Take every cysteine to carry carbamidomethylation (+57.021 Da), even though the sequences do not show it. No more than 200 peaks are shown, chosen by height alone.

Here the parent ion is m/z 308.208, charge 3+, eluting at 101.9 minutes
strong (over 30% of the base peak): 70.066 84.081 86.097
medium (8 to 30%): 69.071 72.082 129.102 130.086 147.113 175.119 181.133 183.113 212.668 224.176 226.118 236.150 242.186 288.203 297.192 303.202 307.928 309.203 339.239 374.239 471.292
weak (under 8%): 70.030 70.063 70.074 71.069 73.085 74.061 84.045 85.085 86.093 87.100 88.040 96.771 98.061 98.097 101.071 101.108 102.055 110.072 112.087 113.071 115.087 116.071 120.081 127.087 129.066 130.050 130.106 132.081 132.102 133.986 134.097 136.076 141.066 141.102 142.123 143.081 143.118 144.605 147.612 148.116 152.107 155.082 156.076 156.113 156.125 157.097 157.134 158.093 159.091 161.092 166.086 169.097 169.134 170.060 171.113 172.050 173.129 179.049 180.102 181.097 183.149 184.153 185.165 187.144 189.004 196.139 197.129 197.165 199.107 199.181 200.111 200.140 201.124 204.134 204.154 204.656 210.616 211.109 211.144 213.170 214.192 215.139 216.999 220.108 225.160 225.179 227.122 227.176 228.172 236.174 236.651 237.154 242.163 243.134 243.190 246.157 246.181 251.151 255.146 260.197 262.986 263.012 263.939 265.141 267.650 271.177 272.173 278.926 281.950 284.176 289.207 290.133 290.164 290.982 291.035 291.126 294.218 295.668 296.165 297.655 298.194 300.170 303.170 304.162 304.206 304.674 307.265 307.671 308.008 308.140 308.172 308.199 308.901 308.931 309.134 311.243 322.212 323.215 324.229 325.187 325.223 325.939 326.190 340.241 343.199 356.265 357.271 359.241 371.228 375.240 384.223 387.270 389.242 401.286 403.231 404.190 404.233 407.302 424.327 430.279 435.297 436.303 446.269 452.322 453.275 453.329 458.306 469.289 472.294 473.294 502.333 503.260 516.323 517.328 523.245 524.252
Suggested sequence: KLPIPAGVK [very high]
Modifications: none
Calculated mass: 921.6011 Da
Explained intensity: 59%
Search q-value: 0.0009
Stretches of unproven order: K1-L2
Fragment annotation:
imm P	70.066
imm P iso1	71.069
imm V	72.082
imm V iso1	73.085
y1++	74.061
imm K-NH3	84.081
imm K-NH3 iso1	85.085
imm L/I	86.097
imm L/I iso1	87.100
internal AG-CO	101.071
a1	101.108
internal AG	129.066
y1-H2O	129.102
y1-NH3	130.086
y1-H2O iso1	130.106
internal PA-CO	141.102
y1	147.113
y1 iso1	148.116
y3++	152.107
internal GV	157.097
internal PA	169.097
internal LP-CO	183.149
internal LP-CO iso1	184.153
internal LP	211.144
a2	214.192
b2-H2O	224.176
b2-NH3	225.160
b2-H2O iso1	225.179
internal PAG	226.118
internal PAG iso1	227.122
y2-H2O	228.172
y5++	236.150
y5++ iso1	236.651
y5++ iso2	237.154
b2	242.186
b2 iso1	243.190
y2	246.181
y6-NH3++	284.176
y3	303.202
y3 iso1	304.206
internal PIP	308.199
a3	311.243
b3-NH3	322.212
b3-NH3 iso1	323.215
internal LPI	324.229
internal PAGV	325.187
internal PAGV iso1	326.190
b3	339.239
b3 iso1	340.241
y4	374.239
y4 iso1	375.240
y8-NH3++	389.242
a4	424.327
b4-NH3	435.297
b4-NH3 iso1	436.303
b4	452.322
b4 iso1	453.329
y5	471.292
y5 iso1	472.294
y5 iso2	473.294

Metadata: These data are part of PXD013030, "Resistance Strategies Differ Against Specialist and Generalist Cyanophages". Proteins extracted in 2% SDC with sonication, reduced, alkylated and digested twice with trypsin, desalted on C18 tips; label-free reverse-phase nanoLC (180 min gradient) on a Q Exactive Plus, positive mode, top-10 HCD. Sample conditions: organism: Synechococcus; treatment: cyanophage infection. Digestion was done with trypsin. The experiment used HCD for fragmentation.